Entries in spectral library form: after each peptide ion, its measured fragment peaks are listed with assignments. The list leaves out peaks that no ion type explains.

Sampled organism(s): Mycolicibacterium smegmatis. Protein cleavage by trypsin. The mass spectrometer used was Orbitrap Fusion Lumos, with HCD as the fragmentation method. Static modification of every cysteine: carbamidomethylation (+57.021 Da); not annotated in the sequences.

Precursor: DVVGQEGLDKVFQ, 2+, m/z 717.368
187.107/96% = a2
215.101/100% = b2
294.144/75% = y2
314.169/19% = b3
636.330/27% = y5
806.437/36% = y7
935.479/25% = y8
1120.556/42% = y10
1140.590/34% = b11
Posterior probability: 0.99